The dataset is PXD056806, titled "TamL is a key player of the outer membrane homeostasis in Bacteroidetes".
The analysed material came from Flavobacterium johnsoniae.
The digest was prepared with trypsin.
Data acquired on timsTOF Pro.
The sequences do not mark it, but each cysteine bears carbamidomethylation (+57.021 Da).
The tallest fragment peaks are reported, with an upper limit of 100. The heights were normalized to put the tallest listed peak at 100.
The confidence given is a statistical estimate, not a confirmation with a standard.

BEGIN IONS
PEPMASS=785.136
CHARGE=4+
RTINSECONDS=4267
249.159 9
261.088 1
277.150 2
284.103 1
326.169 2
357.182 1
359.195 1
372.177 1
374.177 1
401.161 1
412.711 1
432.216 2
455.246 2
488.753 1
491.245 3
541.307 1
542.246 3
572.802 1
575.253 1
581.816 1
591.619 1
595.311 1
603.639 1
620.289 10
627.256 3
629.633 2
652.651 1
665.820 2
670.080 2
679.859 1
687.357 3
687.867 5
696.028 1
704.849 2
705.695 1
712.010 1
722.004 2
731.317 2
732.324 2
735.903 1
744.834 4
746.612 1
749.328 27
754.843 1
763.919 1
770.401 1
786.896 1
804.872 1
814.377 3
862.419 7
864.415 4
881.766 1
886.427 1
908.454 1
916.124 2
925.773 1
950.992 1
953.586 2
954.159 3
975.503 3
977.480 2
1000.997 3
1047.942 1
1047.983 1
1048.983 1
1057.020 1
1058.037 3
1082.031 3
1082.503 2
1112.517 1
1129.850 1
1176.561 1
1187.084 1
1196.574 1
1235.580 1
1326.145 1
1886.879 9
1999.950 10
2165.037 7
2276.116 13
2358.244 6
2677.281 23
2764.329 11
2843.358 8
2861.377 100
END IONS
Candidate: YLPSPLDKEGIEGIHPDDADLLEEDQTK (90%)
PTMs: none
Calculated mass: 3136.5088 Da
Source protein: Elongation factor G (fusA, A0A1M5L9A9)
Location: 290-317
Measured neutral mass: 3136.515 Da
Residues the ladder does not order: Y1-L2, P5-D7, G10-H15, P16-D20, D25-K28
Interpreted peaks:
249.159 → a2
277.150 → b2
326.169 → internal PLD
359.195 → y3-NH3
372.177 → internal LEE
491.245 → y4
620.289 → y5
731.317 → y6-H2O
744.834 → y13^2+
749.328 → y6
862.419 → y7
975.503 → y8
1047.983 → y19^2+
1082.031 → b20^2+
1112.517 → y20^2+
1176.561 → y21^2+
2276.116 → b21
2677.281 → y24
2764.329 → y25
2843.358 → y26-H2O
2861.377 → y26